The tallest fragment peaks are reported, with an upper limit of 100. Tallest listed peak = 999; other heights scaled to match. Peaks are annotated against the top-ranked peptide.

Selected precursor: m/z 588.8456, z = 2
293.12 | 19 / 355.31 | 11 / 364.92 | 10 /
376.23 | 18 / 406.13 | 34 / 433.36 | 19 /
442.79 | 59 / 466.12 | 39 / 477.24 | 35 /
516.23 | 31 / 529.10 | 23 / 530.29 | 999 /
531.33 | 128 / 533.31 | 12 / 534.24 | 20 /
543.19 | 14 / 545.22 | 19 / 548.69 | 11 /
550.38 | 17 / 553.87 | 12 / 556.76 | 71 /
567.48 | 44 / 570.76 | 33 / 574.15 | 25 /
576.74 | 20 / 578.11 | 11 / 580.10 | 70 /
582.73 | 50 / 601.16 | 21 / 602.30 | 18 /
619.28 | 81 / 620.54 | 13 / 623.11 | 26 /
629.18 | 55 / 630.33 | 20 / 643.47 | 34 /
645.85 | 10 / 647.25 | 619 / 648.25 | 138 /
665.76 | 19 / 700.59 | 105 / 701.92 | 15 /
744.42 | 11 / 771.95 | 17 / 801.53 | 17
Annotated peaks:
530.29,y3
643.47,y4
700.59,y5
442.79,y7(2+)
406.13,b3
477.24,b4
534.24,b5
647.25,b6
516.23,b5-H2O
629.18,b6-H2O
619.28,a6
531.33,y3 isotope
630.33,b6-H2O isotope
648.25,b6 isotope
Matches:
1. YELAGLPGK[TMT6plex] [99%]
PTMs: a TMT 6/10/11-plex tag on K9
Molecular formula: C52[13C]4H90N11[15N]O15
Precursor mass error: +1.1 ppm
Explained intensity: 77%
Bonds covered: 5 of 8
Neutral mass: 1175.677 Da
Residues whose order the peaks leave open: Y1-E2, P7-K9

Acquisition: Species in the dataset: Homo sapiens and Mus musculus. Sample details: material: hippocampus; tmt channels: Ubqln2 knockout and wild type littermates mixed; method: TMT10-plex SPS-MS3, Orbitrap Fusion; fraction: 3. The digesting enzyme was trypsin. Precursor fragmentation: CID. Expect fragment mass errors of up to 0.5 m/z.